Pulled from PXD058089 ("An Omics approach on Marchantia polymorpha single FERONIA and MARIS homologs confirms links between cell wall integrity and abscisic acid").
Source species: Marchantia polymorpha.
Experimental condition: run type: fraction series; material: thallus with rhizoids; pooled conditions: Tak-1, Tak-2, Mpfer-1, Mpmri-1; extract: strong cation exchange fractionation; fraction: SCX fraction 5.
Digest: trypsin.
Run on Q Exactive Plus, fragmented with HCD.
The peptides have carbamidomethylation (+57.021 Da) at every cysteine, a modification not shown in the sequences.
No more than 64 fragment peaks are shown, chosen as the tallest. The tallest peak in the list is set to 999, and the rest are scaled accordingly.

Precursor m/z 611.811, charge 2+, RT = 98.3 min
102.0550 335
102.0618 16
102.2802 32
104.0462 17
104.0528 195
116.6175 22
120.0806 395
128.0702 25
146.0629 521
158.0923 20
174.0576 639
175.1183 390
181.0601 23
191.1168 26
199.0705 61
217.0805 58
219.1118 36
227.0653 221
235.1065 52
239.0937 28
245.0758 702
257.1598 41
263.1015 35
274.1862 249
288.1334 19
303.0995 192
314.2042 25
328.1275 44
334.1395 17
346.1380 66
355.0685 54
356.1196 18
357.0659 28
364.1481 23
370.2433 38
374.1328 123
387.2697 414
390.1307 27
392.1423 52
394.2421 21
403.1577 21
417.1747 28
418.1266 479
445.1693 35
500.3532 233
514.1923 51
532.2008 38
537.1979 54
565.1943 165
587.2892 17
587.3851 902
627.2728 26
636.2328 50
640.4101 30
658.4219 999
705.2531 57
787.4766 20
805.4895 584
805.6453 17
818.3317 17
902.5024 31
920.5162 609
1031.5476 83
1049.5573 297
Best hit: [Acetyl]-MEDFASILVR, probability 99%
Modified residues: acetylation on the N-terminus
Chemical formula: C54H87N13O17S
Calculated monoisotopic mass: 1221.6064 Da
Explained intensity: 93%
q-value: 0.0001
Protein match: J domain-containing protein (AXG93_2189s1230, A0A176WQV3)
Protein's organism: Marchantia polymorpha
Explained peaks: 175.1183 = y1, 274.1862 = y2, 387.2697 = y3, 500.3532 = y4, 587.3851 = y5, 658.4219 = y6, 805.4895 = y7, 920.5162 = y8, 1049.5573 = y9, 174.0576 = b1, 303.0995 = b2, 418.1266 = b3, 565.1943 = b4, 636.2328 = b5, 158.0923 = y1-NH3, 257.1598 = y2-NH3, 370.2433 = y3-NH3, 640.4101 = y6-H2O, 787.4766 = y7-H2O, 394.2421 = y7-H2O^2, 902.5024 = y8-H2O, 1031.5476 = y9-H2O, 705.2531 = b6-H2O, 818.3317 = b7-H2O, 146.0629 = a1, 390.1307 = a3, 537.1979 = a4, 191.1168 = int FA-CO, 217.0805 = int ED-CO, 219.1118 = int FA, 227.0653 = int ED-H2O, 235.1065 = int DF-CO, 245.0758 = int ED, 263.1015 = int DF, 314.2042 = int SIL, 334.1395 = int DFA, 374.1328 = int EDF-H2O, 392.1423 = int EDF, 102.0550 = imm(E), 104.0528 = imm(M), 120.0806 = imm(F)